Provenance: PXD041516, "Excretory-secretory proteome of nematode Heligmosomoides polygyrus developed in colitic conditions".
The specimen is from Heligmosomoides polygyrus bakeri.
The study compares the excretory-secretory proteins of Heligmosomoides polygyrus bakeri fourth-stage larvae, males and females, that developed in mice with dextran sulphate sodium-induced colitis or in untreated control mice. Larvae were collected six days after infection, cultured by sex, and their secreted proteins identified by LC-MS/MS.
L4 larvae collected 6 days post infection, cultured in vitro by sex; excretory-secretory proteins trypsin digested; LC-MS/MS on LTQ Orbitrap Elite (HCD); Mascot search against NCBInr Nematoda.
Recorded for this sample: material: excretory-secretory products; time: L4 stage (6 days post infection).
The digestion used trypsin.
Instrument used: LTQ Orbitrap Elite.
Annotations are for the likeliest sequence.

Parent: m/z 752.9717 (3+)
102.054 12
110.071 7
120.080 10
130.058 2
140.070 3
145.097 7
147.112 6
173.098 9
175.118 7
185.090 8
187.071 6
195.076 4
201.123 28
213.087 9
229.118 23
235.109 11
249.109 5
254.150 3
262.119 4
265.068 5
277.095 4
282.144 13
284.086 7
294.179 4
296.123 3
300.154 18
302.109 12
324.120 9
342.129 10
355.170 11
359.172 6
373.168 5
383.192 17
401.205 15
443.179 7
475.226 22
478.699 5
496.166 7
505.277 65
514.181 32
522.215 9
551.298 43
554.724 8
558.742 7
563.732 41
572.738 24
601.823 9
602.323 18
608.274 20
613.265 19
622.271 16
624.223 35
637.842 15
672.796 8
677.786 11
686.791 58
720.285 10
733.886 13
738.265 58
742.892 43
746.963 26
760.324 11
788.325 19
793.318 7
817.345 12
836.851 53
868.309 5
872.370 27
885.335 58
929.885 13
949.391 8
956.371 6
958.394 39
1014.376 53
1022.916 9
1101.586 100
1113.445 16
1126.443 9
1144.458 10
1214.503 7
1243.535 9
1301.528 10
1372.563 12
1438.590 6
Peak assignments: imm. E = 102.054; imm. H = 110.071; imm. F = 120.080; y1 = 175.118; a2 = 185.090; internal EG = 187.071; b2-H2O = 195.076; internal TV = 201.123; b2 = 213.087; internal VE = 229.118; internal FN = 262.119; b3-H2O = 324.120; b3 = 342.129; y4 = 475.226; b9^2+ = 478.699; b5-H2O = 496.166; b5 = 514.181; b10^2+ = 522.215; b11-H2O^2+ = 563.732; b11^2+ = 572.738; b12-H2O^2+ = 613.265; b12^2+ = 622.271; y5 = 624.223; b13-H2O^2+ = 677.786; b13^2+ = 686.791; y6 = 738.265; precursor-H2O^3+ = 746.963; b14^2+ = 760.324; y13^2+ = 788.325; b15^2+ = 817.345; y14^2+ = 836.851; y7-NH3 = 868.309; y15^2+ = 872.370; y7 = 885.335; y16^2+ = 929.885; y17-H2O^2+ = 949.391; y17^2+ = 958.394; y8 = 1014.376; y18^2+ = 1022.916; y9 = 1113.445; b11 = 1144.458; y10 = 1214.503; b12 = 1243.535; y11 = 1301.528; b13 = 1372.563; y12 = 1438.590
Shortlist:
1. [Gln->pyro-Glu]-QTEGDAPHHSTVEFNC[Methylthio]GNER	99%
Matched intensity: 61%; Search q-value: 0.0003; Protein: Sushi domain-containing protein (HPBE_LOCUS4422, A0A183FDR1); Position in protein: 15-34; Neutral mass: 2255.893 Da; Stretches of unproven order: Q1-T2, G17-E19